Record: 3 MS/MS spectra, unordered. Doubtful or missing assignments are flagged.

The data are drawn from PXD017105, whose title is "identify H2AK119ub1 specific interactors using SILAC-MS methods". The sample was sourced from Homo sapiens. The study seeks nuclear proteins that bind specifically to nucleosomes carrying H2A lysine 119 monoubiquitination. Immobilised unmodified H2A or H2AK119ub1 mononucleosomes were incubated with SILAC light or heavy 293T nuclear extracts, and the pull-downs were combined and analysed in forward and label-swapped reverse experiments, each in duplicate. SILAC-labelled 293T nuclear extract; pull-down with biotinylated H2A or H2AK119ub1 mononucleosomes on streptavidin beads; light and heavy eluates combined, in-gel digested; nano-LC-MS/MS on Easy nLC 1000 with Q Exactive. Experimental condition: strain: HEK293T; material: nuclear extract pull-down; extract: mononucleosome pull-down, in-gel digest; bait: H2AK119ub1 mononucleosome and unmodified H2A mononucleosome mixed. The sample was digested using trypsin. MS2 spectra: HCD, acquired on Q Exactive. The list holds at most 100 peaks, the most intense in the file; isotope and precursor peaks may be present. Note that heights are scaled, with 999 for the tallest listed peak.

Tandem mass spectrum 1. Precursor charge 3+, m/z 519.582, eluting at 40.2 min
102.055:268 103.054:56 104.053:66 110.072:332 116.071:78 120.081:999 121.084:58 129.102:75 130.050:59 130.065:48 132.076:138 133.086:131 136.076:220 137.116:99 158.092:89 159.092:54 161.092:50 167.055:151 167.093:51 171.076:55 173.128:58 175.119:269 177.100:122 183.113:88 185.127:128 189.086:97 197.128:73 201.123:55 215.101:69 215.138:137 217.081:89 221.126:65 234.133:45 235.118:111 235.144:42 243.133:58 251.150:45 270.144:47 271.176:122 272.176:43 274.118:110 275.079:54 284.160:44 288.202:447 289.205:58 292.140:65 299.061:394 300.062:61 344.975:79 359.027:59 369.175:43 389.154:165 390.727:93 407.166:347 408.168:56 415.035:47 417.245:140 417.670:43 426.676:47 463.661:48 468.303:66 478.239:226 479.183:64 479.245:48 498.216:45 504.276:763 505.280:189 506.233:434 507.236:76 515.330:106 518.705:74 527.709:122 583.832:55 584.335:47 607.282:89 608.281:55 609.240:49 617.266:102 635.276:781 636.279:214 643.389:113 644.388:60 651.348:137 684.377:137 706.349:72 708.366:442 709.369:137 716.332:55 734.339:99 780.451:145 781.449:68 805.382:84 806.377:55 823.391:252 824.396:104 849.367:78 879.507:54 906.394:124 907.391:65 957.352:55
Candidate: HPD[Carbamidomethyl]VEVDGFSELR
Chance of being right: 30%
Other candidates: H[Carbamidomethyl]PDVEVDGFSELR (confidence 25%); [Carbamidomethyl]-HPDVEVDGFSELR (confidence 20%)
Fragment annotation (first sequence): 102.06 immonium E, 110.07 immonium H, 120.08 immonium F, 121.08 immonium F M+1, 158.09 y1-NH3, 175.12 y1, 189.09 SE-CO internal, 215.10 VD internal, 215.14 EL-CO internal, 217.08 SE internal, 235.12 b2, 243.13 EL internal, 271.18 y2-NH3, 288.20 y2, 289.21 y2 M+1, 369.18 PD[Carbamidomethyl]V internal, 389.15 b3-H2O, 407.17 b3, 408.17 b3 M+1, 417.25 y3, 478.24 a4, 479.25 a4 M+1, 498.22 PD[Carbamidomethyl]VE internal, 504.28 y4, 505.28 y4 M+1, 506.23 b4, 507.24 b4 M+1, 607.28 a5, 608.28 a5 M+1, 617.27 b5-H2O, 635.28 b5, 636.28 b5 M+1, 651.35 y5, 706.35 a6, 708.37 y6, 709.37 y6 M+1, 716.33 b6-H2O, 734.34 b6, 805.38 y7-H2O, 823.39 y7, 824.40 y7 M+1, 849.37 b7, 906.39 b8, 907.39 b8 M+1

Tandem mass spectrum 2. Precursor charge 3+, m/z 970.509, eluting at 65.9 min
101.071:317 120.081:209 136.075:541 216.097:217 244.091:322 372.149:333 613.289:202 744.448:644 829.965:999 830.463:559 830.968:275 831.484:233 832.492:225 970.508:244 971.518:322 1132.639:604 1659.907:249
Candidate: NEQQLFYISQPGSSVVTSLSPGEAVK[Label:13C(6)15N(2)]K[Label:13C(6)15N(2)]
Chance of being right: 90%
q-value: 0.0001
Fragment annotation: 101.07 immonium Q, 120.08 immonium F, 136.08 immonium Y, 216.10 a2, 244.09 b2, 372.15 b3, 613.29 b5, 744.45 y7, 829.97 y17++, 830.46 y17++ M+1, 830.97 y17++ M+2, 831.48 y8, 832.49 y8 M+1, 970.51 precursor+++, 1132.64 y11

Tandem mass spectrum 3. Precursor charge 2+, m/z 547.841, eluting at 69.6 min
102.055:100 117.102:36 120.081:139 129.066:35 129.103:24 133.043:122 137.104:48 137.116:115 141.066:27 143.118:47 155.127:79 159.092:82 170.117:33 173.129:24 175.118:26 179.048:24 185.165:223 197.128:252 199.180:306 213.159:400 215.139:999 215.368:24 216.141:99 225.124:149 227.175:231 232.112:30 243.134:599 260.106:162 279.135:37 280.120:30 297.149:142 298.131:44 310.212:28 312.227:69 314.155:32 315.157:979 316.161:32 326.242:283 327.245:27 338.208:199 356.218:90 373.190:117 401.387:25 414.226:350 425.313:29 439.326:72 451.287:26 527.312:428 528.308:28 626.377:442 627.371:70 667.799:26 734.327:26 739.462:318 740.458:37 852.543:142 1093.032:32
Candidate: ELLLVLVC[Carbamidomethyl]K[Label:13C(6)15N(2)]
Chance of being right: 99%
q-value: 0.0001
Fragment annotation: 102.06 a1, 133.04 immonium C(cam), 137.12 y1-H2O, 155.13 y1, 185.17 LV-CO internal, 199.18 LL-CO internal, 213.16 LV internal, 215.14 a2, 216.14 a2 M+1, 225.12 b2-H2O, 227.18 LL internal, 232.11 VC[Carbamidomethyl]-CO internal, 243.13 b2, 260.11 VC[Carbamidomethyl] internal, 297.15 y2-H2O, 298.13 y2-NH3, 312.23 VLV internal, 315.16 y2, 316.16 y2 M+1, 326.24 LLV internal, 327.25 LLV internal M+1, 338.21 b3-H2O, 356.22 b3, 373.19 LVC[Carbamidomethyl] internal, 414.23 y3, 425.31 LVLV internal, 439.33 LLLV internal, 451.29 b4-H2O, 527.31 y4, 626.38 y5, 739.46 y6, 852.54 y7